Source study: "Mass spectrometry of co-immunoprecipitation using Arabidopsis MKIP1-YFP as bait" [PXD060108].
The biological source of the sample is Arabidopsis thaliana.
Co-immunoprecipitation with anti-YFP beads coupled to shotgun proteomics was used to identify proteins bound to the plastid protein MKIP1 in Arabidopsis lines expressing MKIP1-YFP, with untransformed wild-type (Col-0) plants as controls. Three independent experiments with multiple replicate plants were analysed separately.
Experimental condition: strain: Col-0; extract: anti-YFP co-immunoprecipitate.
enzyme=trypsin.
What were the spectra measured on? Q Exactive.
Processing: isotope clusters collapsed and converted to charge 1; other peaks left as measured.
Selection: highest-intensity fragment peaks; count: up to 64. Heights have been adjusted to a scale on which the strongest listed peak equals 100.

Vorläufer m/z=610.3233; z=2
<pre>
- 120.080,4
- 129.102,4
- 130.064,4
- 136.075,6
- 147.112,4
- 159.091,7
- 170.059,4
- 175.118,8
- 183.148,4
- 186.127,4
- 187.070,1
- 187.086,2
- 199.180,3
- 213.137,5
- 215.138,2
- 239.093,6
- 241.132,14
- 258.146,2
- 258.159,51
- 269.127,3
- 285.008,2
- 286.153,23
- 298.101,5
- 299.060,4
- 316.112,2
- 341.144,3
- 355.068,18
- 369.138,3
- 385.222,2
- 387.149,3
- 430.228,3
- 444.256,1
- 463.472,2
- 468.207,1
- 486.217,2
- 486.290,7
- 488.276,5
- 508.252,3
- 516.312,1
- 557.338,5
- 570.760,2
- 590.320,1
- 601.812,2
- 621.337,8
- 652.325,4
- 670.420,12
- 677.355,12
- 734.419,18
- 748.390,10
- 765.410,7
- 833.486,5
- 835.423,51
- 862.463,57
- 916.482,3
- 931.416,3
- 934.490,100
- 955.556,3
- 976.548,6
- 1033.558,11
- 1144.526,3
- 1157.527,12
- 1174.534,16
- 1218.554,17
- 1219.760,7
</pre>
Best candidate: WVVSASNTLSR
Estimated probability: 0.99
Chemical formula: C53H86N16O17; Calculated monoisotopic mass: 1218.6357 Da; Explained intensity: 47%; Cleavages seen: 7 of 10; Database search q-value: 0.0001; Neutral mass: 1218.632 Da; Order not shown by the fragments: N7-S10
What each peak is: 175.12 (y1), 590.32 (y5), 677.36 (y6), 748.39 (y7), 835.42 (y8), 934.49 (y9), 1033.56 (y10), 286.15 (b2), 385.22 (b3), 916.48 (y9-H2O), 258.16 (a2), 601.81 (p-NH3 2+), 215.14 (TL internal), 258.15 (VSA internal), 159.09 (Imm-W)